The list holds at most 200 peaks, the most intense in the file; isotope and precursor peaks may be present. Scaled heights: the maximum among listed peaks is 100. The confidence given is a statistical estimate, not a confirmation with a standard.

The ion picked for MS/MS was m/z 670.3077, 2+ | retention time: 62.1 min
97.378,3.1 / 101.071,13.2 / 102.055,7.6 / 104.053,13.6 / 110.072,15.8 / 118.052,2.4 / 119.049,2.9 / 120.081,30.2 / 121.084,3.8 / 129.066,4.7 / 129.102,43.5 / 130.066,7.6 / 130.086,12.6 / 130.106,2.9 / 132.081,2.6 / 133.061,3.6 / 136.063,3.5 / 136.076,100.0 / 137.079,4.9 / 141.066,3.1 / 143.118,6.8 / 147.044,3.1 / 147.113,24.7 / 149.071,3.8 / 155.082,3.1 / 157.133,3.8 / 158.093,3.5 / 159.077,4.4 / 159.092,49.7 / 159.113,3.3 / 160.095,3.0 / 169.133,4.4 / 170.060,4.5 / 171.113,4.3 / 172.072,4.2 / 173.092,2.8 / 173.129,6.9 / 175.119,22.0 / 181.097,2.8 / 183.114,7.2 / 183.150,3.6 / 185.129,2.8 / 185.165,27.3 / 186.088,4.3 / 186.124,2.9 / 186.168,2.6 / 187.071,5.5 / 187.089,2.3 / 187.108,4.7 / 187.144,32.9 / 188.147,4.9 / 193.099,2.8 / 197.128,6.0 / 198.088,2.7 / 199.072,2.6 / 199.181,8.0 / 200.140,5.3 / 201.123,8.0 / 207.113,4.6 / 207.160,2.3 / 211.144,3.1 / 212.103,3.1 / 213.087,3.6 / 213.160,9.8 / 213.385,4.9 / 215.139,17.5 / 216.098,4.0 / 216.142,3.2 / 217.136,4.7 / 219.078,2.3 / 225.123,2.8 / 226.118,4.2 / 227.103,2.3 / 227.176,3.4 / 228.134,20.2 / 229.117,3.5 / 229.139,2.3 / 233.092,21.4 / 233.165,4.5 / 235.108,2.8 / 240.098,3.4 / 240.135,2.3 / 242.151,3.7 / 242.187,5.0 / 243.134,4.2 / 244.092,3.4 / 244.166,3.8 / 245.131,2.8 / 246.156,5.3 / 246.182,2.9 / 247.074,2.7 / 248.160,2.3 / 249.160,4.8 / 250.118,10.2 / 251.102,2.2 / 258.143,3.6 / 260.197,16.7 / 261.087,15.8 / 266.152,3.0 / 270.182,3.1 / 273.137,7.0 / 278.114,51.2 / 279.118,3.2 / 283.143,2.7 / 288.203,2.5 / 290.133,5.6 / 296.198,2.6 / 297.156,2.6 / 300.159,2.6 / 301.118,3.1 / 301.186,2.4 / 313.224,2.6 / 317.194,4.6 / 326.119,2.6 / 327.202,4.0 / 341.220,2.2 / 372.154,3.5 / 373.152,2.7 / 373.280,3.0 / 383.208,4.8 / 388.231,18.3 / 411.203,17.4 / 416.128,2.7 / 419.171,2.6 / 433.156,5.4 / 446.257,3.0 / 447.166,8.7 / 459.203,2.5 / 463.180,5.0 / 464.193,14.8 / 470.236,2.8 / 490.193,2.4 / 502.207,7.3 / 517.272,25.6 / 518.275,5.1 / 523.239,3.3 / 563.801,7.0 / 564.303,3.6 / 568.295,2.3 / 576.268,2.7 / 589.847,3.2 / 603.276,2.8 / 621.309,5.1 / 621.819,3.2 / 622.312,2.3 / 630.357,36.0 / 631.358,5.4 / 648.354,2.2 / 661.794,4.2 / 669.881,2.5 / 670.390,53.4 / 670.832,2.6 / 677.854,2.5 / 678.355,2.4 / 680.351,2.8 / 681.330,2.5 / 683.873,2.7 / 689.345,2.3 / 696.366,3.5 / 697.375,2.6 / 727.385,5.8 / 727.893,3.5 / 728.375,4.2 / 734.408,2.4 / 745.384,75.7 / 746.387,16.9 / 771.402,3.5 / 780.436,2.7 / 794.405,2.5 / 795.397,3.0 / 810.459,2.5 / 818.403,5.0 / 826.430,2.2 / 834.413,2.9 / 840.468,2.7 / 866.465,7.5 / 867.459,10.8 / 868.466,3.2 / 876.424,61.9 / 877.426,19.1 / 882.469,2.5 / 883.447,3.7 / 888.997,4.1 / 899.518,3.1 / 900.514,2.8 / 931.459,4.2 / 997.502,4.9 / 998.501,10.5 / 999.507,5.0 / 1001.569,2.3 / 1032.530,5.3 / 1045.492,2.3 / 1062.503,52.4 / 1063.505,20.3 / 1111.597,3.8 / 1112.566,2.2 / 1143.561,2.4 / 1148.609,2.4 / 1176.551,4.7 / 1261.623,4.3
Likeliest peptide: YNWMDIEAAAR, 0.99
Mods: none
Molecular formula: C59H86N16O18S
Mass error: -1.4 ppm
Matched intensity: 45%
Cleavages seen: 10 of 10
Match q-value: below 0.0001
Fragment assignments:
  102.055 imm(E)
  104.053 imm(M)
  136.076 imm(Y)
  137.079 imm(Y) iso1
  158.093 y1-NH3
  159.092 imm(W)
  160.095 imm(W) iso1
  175.119 y1
  201.123 int(DI-CO)
  215.139 int(IE-CO)
  216.142 int(IE-CO) iso1
  219.078 int(MD-CO)
  225.123 int(IE-H2O)
  229.117 int(DI)
  243.134 int(IE)
  246.156 y2
  247.074 int(MD)
  250.118 a2
  261.087 b2-NH3
  278.114 b2
  279.118 b2 iso1
  317.194 y3
  388.231 y4
  433.156 int(WMD)
  447.166 b3-NH3
  464.193 b3
  517.272 y5
  518.275 y5 iso1
  523.239 y9-NH3^2
  630.357 y6
  631.358 y6 iso1
  661.794 p-NH3^2
  745.384 y7
  746.387 y7 iso1
  876.424 y8
  877.426 y8 iso1
  1062.503 y9
  1063.505 y9 iso1
  1176.551 y10

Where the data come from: Species: Maribacter sp. MAR_2009_72. Sample details: strain: MAR_2009_72 (DSM 29384); material: cells; medium: HaHa_100V with 0.3 g/L casamino acids; treatment: galactose; dose: 2 g/L; time: harvest at OD600 0.25. Digestion of the proteins employed trypsin. Instrument: Q Exactive HF, HCD.